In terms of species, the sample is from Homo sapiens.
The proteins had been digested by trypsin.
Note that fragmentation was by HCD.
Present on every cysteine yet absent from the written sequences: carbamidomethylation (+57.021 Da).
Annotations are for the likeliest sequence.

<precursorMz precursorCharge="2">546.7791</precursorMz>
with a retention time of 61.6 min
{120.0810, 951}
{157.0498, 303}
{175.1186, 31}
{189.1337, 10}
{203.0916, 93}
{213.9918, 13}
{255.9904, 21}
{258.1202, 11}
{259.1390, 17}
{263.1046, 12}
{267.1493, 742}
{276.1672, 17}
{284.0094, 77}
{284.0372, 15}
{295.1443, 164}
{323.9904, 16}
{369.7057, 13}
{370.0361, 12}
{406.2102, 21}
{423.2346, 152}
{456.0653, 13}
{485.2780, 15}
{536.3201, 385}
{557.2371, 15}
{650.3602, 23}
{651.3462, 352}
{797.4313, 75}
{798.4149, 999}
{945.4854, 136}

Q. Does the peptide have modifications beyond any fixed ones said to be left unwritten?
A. Yes. The peptide carries the following: deamidation on N4.

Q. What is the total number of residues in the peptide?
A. 8 amino acid residues.

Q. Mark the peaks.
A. 175.1186 (y1), 276.1672 (y2), 423.2346 (y3), 536.3201 (y4), 651.3462 (y5), 798.4149 (y6), 945.4854 (y7), 295.1443 (b2), 557.2371 (b4), 259.1390 (y2-17), 406.2102 (y3-17), 267.1493 (a2), 263.1046 (int(FN(+0.98))), 120.0810 (F immonium)

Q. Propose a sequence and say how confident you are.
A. FFFN(+0.98)IFTR [99%]